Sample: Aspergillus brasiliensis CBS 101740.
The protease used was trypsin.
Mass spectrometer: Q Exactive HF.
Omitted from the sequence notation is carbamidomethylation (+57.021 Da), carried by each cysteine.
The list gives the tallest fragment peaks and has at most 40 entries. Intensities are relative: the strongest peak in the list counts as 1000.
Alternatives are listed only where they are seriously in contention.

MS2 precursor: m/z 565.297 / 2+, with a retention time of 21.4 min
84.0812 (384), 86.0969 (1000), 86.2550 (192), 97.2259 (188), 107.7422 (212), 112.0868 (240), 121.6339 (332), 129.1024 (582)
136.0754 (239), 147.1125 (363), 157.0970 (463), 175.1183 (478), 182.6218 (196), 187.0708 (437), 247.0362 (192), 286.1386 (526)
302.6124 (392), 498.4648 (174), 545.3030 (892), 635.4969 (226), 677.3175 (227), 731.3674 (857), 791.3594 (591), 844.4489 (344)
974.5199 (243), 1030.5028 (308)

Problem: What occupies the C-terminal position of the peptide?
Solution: It is arginine (R).

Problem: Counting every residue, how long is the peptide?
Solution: 11 amino acid residues.

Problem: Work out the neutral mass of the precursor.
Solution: Computed: 1128.579 Da. Method: (m/z − 1.00728) × 2.

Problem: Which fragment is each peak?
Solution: 175.1183: y1 +R, 545.3030: y5, 731.3674: y7 +GE, 844.4489: y8 +L, 1030.5028: y10 +GE, 157.0970: b2 +VG, 286.1386: b3 +E, 129.1024: a2, 187.0708: GE internal, 86.0969: Imm-L/I, 112.0868: Imm-R-NH3

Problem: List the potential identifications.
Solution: VGELGEPTTAR
How sure: very strong, 99%

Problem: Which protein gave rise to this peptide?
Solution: DNA damage-binding protein 1 (ASPBRDRAFT_122411, A0A1L9UP73), residues 166 to 176.

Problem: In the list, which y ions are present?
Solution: y1, y5, y7, y8 and y10.

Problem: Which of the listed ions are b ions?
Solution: b2 and b3.

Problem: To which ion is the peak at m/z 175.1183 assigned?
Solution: m/z 175.1183 is identified as y1, representing the last residue (R), charge 1+.